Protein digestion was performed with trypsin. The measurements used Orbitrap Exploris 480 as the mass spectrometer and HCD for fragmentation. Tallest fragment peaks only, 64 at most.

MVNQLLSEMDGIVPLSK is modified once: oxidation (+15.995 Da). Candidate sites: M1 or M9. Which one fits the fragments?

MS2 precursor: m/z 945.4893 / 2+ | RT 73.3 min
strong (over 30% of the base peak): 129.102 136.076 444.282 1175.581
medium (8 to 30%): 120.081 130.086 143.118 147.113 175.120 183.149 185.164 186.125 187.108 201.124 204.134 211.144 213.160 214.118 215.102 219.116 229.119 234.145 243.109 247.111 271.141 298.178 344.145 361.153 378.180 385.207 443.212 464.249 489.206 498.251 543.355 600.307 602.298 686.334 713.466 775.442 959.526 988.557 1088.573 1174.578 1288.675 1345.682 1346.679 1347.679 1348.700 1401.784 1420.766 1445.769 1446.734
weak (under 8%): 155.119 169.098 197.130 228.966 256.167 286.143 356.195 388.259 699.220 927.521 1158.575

Result: site M1, M[Oxidation]VNQLLSEMDGIVPLSK. b5 at 602.298, y11 at 1175.581 and y12 at 1288.675 will fit M1 but will not fit M9.

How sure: 0.99
Annotation: 129.10 y1-H2O | 130.09 y1-NH3 | 147.11 y1 | 219.12 a2 | 234.15 y2 | 247.11 b2 | 286.14 internal DGI | 298.18 internal PLS | 356.20 internal NQL | 361.15 b3 | 385.21 internal DGIV | 444.28 y4 | 489.21 b4 | 543.36 y5 | 602.30 b5 | 713.47 y7 | 959.53 y9 | 1088.57 y10 | 1158.58 y11-NH3 | 1175.58 y11 | 1288.68 y12 | 1401.78 y13